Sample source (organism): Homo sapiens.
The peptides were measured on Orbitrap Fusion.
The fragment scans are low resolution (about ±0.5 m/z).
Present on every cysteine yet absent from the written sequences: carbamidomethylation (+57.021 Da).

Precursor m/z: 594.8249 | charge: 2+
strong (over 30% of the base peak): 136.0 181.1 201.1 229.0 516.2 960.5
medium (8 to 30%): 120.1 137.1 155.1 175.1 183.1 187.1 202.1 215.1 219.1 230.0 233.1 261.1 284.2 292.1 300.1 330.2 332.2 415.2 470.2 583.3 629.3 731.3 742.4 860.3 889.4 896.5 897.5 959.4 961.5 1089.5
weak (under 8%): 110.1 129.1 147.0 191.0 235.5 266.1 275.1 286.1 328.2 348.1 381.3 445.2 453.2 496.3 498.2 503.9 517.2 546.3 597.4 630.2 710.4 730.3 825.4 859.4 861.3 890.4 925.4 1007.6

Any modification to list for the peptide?
Yes. Reportable: a heavy SILAC label on K10.

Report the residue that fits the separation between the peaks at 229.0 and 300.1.
gap=71.1; residue=alanine (A); residue mass=71.0

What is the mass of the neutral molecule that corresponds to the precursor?
1187.635 Da, where the mass equals 2 times (m/z − 1.00728).

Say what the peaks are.
y1 155.1
y2 284.2
y3 415.2
y4 516.2
y5 629.3
y6 742.4
y7 889.4
y7++ 445.2
y8 960.5
y9 1089.5
b2 229.0
b3 300.1
y2-H2O 266.1
y4-H2O 498.2
a2 201.1
imm F 120.1
y4 iso1 517.2
y5 iso1 630.2
y7 iso1 890.4
y8 iso1 961.5

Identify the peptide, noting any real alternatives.
VEAFLITMEK(+8.01), 99%

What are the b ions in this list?
b2 and b3.